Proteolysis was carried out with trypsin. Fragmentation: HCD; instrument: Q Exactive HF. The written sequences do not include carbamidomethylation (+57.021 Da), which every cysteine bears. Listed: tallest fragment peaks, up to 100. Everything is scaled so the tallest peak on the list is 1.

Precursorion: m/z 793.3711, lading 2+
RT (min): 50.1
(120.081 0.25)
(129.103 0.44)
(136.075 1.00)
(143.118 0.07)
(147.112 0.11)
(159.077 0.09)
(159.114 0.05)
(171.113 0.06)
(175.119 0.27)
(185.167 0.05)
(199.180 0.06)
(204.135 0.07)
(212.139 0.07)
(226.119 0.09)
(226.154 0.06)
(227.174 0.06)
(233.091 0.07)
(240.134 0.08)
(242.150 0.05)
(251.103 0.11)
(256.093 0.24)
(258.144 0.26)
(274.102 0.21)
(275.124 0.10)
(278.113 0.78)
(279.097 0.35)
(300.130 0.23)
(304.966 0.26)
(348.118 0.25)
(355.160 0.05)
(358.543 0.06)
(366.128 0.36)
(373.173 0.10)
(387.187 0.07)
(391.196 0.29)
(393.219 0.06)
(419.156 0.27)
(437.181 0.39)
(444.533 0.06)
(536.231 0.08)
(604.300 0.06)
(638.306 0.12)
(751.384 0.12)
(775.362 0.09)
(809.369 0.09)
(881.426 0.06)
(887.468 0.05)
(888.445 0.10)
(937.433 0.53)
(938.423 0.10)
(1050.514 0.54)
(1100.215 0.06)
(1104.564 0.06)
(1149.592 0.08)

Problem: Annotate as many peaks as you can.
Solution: 300.130 [y3]; 437.181 [y4]; 809.369 [y7]; 937.433 [y9]; 1050.514 [y10]; 1149.592 [y11]; 279.097 [b2]; 366.128 [b3]; 536.231 [b5]; 348.118 [b3-H2O]; 419.156 [b4-H2O]; 251.103 [a2]; 143.118 [AV-CO internal]; 159.077 [SA internal]; 171.113 [AV internal]; 240.134 [SAV-H2O internal]; 242.150 [QL internal]; 256.093 [DSA-H2O internal]; 258.144 [SAV internal]; 274.102 [DSA internal]; 275.124 [HH internal]; 373.173 [DSAV internal]; 136.075 [immonium Y]

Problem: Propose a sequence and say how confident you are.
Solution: YDSAVLGAMQLHHGS (99%)

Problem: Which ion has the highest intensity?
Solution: The peak at m/z 136.075 is immonium Y: the immonium ion of tyrosine.

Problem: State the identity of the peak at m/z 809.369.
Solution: The peak at m/z 809.369 belongs to y7, i.e. the last 7 residues (MQLHHGS), charge 1+.

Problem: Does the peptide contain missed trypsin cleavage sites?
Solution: There are none.

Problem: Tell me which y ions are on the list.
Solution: y3, y4, y7, y9, y10 and y11.